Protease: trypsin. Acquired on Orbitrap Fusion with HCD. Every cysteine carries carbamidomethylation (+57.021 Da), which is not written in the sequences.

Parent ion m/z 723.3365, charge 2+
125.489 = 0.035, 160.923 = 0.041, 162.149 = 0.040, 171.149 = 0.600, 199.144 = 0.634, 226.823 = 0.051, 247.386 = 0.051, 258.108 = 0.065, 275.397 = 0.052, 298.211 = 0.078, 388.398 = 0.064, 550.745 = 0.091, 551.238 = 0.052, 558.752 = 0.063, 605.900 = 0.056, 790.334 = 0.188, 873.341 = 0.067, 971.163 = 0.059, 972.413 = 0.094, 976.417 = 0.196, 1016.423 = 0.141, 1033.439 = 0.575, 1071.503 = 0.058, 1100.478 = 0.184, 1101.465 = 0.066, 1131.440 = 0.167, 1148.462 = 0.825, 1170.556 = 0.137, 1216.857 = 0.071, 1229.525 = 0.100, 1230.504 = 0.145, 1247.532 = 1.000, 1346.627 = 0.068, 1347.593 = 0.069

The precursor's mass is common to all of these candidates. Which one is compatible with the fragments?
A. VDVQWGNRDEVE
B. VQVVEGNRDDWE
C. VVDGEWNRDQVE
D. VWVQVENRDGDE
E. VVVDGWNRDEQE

E, peptide VVVDGWNRDEQE. A count of matched b and y ions gives 0 for A, 0 for B, 3 for C, 0 for D and 8 for E.

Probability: 0.99
Annotation: 171.149 [a2], 199.144 [b2], 258.108 [y2-H2O], 298.211 [b3], 790.334 [y6], 976.417 [y7], 1033.439 [y8], 1131.440 [y9-NH3], 1148.462 [y9], 1170.556 [b10], 1229.525 [y10-H2O], 1230.504 [y10-NH3], 1247.532 [y10]